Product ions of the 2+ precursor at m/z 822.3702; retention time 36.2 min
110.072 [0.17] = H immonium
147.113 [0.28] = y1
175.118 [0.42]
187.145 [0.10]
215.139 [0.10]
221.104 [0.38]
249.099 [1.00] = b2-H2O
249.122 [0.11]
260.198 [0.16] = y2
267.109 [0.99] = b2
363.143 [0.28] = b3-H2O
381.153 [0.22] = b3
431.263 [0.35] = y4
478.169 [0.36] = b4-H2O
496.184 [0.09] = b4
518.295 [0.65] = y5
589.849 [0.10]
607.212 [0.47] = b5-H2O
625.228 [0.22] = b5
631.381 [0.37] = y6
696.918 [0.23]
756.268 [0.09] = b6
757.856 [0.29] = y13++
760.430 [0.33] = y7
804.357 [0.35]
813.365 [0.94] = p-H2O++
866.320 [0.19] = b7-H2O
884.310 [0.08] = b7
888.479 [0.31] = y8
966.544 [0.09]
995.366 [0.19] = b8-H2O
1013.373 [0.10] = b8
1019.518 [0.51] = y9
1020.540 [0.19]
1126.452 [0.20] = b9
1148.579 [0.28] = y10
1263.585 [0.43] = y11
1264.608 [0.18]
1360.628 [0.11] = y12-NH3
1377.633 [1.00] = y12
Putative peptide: Q[Deamidated]HNDEMQELSGNIK
Est. probability: 99%
Runners-up: none found
Modified residues: deamidation on Q1; Chemical formula: C66H106N20O27S; Calculated mass: 1642.7257 Da; Mass error: +0.1 ppm; Share of listed intensity explained: 83%; Measured neutral mass: 1642.726 Da

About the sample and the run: Organism of origin: Homo sapiens. For these spectra the fragmentation method was HCD.